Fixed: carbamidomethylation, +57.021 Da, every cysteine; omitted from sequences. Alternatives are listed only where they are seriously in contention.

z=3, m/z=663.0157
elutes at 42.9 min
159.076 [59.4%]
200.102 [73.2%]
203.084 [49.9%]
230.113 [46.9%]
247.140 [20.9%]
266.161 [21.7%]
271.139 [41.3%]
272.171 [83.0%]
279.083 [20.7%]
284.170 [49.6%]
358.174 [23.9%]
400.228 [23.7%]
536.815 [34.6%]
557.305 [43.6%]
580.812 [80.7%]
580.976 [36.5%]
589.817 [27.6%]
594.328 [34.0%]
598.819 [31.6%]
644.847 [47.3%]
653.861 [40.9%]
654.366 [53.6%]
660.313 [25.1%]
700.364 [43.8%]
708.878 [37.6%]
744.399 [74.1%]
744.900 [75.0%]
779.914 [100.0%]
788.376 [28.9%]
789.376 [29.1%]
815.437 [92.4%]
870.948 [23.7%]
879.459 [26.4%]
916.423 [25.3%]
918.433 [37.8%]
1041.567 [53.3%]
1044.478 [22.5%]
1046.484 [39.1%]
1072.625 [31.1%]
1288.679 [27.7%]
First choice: SAAQAAAQTN[Deamidated]SNAAGKQLRK (0.90)
Chemical formula: C80H139N29O30 | Monoisotopic mass: 1986.0243 Da | Precursor mass error: +0.5 ppm | Share of listed intensity explained: 51% | Precursor neutral mass: 1986.025 Da | Stretches of unproven order: S1-A2, S11-K20
What each peak is: y10 1072.625; y10++ 536.815; y11++ 594.328; y12 1288.679; y12++ 644.847; y13++ 708.878; y14++ 744.399; y15++ 779.914; y16++ 815.437; y17++ 879.459; b2 159.076; b3 230.113; b4 358.174; y13-NH3++ 700.364; y17-NH3++ 870.948; int. AQ 200.102; int. AAQ 271.139; y14++ isotope 744.900

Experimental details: Species in the dataset: Homo sapiens and Mus musculus. Proteins were digested with trypsin. The instrument in this experiment was Q Exactive.